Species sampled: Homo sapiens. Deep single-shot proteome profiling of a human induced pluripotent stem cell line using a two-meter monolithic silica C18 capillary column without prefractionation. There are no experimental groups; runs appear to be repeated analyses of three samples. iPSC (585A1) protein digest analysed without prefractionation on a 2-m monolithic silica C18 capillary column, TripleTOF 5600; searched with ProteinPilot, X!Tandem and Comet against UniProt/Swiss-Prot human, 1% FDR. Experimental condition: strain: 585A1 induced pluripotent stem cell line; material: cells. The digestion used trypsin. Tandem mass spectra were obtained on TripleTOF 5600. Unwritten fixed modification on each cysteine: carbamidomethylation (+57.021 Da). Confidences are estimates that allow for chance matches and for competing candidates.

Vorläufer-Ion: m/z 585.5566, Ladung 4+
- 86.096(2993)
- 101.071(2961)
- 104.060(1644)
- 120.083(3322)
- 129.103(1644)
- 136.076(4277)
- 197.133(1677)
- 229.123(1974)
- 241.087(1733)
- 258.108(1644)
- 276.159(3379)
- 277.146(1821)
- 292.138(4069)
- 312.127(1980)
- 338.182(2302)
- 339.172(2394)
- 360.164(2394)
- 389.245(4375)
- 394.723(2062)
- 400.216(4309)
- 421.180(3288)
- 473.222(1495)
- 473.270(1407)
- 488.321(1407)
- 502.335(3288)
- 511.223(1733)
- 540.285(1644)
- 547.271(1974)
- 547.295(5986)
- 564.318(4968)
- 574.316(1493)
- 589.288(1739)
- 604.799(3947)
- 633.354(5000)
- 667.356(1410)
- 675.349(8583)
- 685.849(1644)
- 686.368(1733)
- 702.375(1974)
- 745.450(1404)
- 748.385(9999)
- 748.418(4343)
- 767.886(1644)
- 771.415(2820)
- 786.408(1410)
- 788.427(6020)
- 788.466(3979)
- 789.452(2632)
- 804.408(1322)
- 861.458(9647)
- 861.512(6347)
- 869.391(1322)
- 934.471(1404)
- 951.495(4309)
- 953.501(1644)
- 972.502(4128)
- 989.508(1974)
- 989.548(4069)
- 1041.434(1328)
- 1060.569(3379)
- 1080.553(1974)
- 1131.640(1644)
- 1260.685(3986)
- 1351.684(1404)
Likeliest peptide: KAEAFQLYQEAAQLDMLLEK, 99%
Formula: C105H167N25O33S; Precursor mass error: +4.0 ppm; Intensity explained: 56%; Protein match: Flotillin-1 (FLOT1, O75955); Protein positions: 341-360; Organism: Homo sapiens; Observed mass: 2338.197 Da
Matched peaks: L/I immonium = 86.096 | Q immonium = 101.071 | F immonium = 120.083 | y1-H2O = 129.103 | Y immonium = 136.076 | internal QE = 258.108 | y2 = 276.159 | b6²⁺ = 338.182 | y3 = 389.245 | b7²⁺ = 394.723 | b4 = 400.216 | b9²⁺ = 540.285 | b5 = 547.295 | b10²⁺ = 604.799 | y5 = 633.354 | b6 = 675.349 | y12-H2O²⁺ = 685.849 | y6 = 748.385 | y13-NH3²⁺ = 767.886 | b7-NH3 = 771.415 | b7 = 788.427 | y7 = 861.458 | b8-NH3 = 934.471 | b8 = 951.495 | y8-NH3 = 972.502 | y8 = 989.548 | y9 = 1060.569